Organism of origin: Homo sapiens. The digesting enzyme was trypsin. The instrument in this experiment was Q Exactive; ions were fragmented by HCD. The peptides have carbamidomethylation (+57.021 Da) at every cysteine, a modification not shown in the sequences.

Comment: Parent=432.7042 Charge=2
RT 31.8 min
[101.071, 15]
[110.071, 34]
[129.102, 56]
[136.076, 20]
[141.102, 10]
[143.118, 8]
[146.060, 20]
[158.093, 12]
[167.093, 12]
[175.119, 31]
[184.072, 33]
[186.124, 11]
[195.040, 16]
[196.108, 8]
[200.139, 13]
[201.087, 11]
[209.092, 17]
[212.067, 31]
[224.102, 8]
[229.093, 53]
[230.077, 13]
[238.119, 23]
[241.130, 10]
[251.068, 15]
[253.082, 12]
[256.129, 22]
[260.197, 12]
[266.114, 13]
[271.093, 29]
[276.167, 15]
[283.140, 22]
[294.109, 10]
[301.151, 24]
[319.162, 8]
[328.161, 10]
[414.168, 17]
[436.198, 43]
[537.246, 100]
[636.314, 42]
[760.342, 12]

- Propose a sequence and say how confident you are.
  NNVTCTR
Conf.: very high

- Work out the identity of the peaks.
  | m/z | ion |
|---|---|
| 158.093 | y1-NH3+ |
| 175.119 | y1+ |
| 212.067 | b2-NH3+ |
| 229.093 | b2+ |
| 276.167 | y2+ |
| 328.161 | b3+ |
| 436.198 | y3+ |
| 537.246 | y4+ |
| 636.314 | y5+ |

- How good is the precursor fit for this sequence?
  With a calculated m/z of 432.7033, the error comes to +2.2 ppm.

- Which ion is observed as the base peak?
  It is y4+ at m/z 537.246: the last 4 residues (TCTR), charge 1+.